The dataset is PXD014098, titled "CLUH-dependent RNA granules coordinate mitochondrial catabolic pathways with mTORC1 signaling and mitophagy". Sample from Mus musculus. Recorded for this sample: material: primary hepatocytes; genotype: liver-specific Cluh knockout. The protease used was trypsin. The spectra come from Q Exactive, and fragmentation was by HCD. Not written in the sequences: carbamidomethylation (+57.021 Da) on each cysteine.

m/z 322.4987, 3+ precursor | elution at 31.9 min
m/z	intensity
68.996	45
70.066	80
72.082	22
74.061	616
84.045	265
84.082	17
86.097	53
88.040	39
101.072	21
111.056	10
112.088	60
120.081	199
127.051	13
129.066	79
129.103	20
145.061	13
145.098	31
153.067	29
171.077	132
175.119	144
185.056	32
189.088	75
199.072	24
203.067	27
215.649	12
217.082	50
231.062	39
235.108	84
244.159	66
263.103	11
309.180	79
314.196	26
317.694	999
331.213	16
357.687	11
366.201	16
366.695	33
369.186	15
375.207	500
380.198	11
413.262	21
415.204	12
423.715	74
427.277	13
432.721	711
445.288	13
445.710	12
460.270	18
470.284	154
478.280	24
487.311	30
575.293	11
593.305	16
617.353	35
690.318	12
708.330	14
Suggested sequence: TDDFGVRR
ID confidence: high, 99%
Mods: none
Molecular formula: C40H64N14O14
Calculated monoisotopic mass: 964.4726 Da
Precursor mass error: +1.7 ppm
Bond coverage: 6 of 7
Protein: Sarcosine dehydrogenase, mitochondrial (Sardh, Q99LB7)
Position in protein: 245-252
Taxon: Mus musculus
Precursor neutral mass: 964.474 Da
Residues the ladder does not order: V6-R7
Matched peaks: 72.082 [immonium V] | 74.061 [a(1)] | 88.040 [immonium D] | 112.088 [immonium R-NH3] | 120.081 [immonium F] | 175.119 [y(1)] | 189.088 [a(2)] | 199.072 [b(2)-H2O] | 203.067 [internal DD-CO] | 215.649 [y(3)++] | 217.082 [b(2)] | 231.062 [internal DD] | 235.108 [internal DF-CO] | 244.159 [y(4)++] | 263.103 [internal DF] | 309.180 [y(5)-NH3++] | 314.196 [y(2)-NH3] | 317.694 [y(5)++] | 366.201 [y(6)-H2O++] | 366.695 [y(6)-NH3++] | 375.207 [y(6)++] | 413.262 [y(3)-NH3] | 423.715 [y(7)-H2O++] | 432.721 [y(7)++] | 460.270 [internal FGVR] | 470.284 [y(4)-NH3] | 487.311 [y(4)] | 617.353 [y(5)-NH3]